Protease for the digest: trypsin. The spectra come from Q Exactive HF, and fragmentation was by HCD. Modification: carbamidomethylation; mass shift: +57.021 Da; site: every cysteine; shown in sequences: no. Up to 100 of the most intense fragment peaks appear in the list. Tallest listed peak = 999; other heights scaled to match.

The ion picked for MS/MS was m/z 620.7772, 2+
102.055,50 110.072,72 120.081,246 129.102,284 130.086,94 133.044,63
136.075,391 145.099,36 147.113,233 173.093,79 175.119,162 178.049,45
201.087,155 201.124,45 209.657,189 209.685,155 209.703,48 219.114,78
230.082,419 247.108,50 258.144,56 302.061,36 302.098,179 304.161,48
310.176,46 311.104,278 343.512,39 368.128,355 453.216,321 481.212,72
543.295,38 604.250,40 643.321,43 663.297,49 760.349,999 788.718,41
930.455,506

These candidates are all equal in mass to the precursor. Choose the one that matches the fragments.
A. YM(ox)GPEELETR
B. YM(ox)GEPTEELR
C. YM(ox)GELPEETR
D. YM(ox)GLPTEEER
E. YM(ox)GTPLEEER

D, sequence YM(ox)GLPTEEER.

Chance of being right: 99%
Annotation: 760.349 [y(6)+], 930.455 [y(8)+], 136.075 [immonium Y], 368.128 [b(3)+], 453.216 [a(4)+], 311.104 [b(2)+], 175.119 [y(1)+], 481.212 [b(4)+], 247.108 [b(2)-CH4SO+], 102.055 [immonium E], 663.297 [y(5)+], 304.161 [y(2)+]